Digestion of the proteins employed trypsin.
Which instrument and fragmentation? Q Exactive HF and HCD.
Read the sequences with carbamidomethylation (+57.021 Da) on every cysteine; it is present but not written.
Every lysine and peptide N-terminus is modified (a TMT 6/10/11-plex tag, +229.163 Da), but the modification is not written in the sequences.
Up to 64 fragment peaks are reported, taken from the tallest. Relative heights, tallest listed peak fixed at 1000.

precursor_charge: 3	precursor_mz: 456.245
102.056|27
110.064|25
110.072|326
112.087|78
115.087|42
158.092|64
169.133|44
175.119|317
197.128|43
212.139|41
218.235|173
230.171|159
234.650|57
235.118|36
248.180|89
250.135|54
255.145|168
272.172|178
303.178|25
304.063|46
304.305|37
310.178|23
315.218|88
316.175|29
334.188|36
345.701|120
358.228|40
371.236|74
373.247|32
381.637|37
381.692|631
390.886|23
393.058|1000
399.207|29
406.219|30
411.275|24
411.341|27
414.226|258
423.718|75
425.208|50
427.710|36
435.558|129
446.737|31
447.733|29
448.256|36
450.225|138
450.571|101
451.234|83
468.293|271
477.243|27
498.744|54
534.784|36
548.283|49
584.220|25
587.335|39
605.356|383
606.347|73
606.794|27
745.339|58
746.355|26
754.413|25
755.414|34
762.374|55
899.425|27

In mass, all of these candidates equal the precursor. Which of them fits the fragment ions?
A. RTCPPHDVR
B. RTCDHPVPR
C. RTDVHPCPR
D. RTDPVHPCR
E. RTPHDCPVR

B, RTCDHPVPR.

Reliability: very high, 99%
Matched peaks: 175.119 = y1+ +R, 272.172 = y2+ +P, 371.236 = y3+ +V, 468.293 = y4+ +P, 234.650 = y4++, 605.356 = y5+ +H, 303.178 = y5++, 762.374 = b4+, 381.692 = b4++, 899.425 = b5+ +H, 450.225 = b5++, 498.744 = b6++ +P, 548.283 = b7++ +V, 158.092 = y1-NH3+, 255.145 = y2-NH3+, 745.339 = b4-NH3+, 450.571 = precursor-NH3+++, 169.133 = internal-PV-CO, 197.128 = internal-PV, 235.118 = internal-HP, 334.188 = internal-HPV, 110.072 = immonium H, 112.087 = immonium R-NH3, 230.171 = whole tag